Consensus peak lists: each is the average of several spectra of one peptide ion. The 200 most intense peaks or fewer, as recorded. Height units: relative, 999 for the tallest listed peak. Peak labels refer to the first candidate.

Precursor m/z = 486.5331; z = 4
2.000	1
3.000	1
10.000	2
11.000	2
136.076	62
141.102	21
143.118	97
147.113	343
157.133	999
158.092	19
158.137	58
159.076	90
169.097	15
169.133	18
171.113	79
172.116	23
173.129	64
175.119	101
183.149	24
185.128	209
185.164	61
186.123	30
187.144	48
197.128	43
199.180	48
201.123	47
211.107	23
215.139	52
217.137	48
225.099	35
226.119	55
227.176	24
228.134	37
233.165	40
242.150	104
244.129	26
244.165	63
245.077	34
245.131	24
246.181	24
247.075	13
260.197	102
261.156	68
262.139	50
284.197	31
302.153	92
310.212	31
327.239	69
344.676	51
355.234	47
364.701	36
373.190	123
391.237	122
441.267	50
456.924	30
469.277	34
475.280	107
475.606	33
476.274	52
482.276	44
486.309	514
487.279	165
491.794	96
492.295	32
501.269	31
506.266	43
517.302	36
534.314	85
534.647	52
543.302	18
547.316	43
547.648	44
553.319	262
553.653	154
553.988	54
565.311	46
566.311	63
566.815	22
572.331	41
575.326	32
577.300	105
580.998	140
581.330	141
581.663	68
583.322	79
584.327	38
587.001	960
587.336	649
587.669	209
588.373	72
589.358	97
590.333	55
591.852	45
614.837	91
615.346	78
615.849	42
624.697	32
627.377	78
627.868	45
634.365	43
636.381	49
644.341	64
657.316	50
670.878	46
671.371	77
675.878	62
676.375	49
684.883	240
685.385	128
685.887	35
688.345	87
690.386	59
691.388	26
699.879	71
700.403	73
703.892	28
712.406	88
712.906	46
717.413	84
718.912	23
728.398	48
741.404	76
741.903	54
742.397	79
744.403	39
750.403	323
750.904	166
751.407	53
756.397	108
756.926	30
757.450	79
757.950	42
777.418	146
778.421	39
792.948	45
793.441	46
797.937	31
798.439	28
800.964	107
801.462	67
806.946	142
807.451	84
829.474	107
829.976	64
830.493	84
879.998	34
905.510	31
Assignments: 147.113 y1+, 260.197 y2+, 391.237 y3+, 506.266 y4+, 577.300 y5+, 690.386 y6+, 777.418 y7+, 905.510 y8+, 636.381 y11++, 757.450 y13++, 800.964 y14++, 534.314 y14+++, 829.474 y15++, 553.319 y15+++, 879.998 y16++, 587.001 y16+++, 624.697 y17+++, 185.128 b2+, 627.868 y11-NH3++, 157.133 a2+, 482.276 prec-NH3++++, 159.076 int TG, 173.129 int SL-CO, 187.144 int IT-CO, 197.128 int IT-H2O, 201.123 int SL, 215.139 int IT, 217.137 int MI-CO, 245.131 int MI, 247.075 int DM, 158.137 a2+ iso1, 534.647 y14+++ iso1, 553.653 y15+++ iso1, 553.988 y15+++ iso2, 587.336 y16+++ iso1, 587.669 y16+++ iso2, 691.388 y6+ iso1, 757.950 y13++ iso1, 778.421 y7+ iso1, 801.462 y14++ iso1, 829.976 y15++ iso1
Top candidate: AITGSNKRPLKSLADMIK
ID confidence: 0.99
Not ruled out: -
Chemical formula: C84H151N25O25S; Calculated mass: 1942.1034 Da; Cleavages seen: 14 of 17; Protein: DNA-directed RNA polymerase subunit beta' (rpoC, P0A8T7); Protein positions: 315-332; Species: Escherichia coli

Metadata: The biological source of the sample is Escherichia coli. Peptide fragmentation: HCD.